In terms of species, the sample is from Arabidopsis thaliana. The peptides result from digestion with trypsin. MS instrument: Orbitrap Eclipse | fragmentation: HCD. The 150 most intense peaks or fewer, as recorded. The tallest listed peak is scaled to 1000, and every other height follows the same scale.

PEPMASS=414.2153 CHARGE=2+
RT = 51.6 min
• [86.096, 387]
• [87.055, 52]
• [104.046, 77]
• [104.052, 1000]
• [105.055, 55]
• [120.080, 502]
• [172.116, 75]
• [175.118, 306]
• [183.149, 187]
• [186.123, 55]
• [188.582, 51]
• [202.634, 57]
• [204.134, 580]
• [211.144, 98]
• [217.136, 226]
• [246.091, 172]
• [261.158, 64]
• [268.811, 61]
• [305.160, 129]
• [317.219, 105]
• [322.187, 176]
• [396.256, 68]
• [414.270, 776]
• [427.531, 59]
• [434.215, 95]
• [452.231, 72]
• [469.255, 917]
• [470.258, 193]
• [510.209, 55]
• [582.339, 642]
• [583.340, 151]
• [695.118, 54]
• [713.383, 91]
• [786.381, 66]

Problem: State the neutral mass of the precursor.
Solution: 826.416 Da, found by subtracting 1.00728 from the m/z and multiplying the difference by 2.

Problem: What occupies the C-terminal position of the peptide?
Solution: Arginine (R)

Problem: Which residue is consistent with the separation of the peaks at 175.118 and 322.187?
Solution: The spacing comes out at 147.069. That corresponds to phenylalanine (F), residue mass 147.068.

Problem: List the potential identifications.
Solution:
#1 GGMIFFR - 99%

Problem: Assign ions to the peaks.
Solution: 86.10 [imm(L/I)], 87.06 [a2], 104.05 [imm(M)], 105.06 [imm(M) isotope], 120.08 [imm(F)], 175.12 [y1], 246.09 [b3], 261.16 [int(IF)], 305.16 [y2-NH3], 322.19 [y2], 452.23 [y3-NH3], 469.26 [y3], 470.26 [y3 isotope], 582.34 [y4], 583.34 [y4 isotope], 713.38 [y5]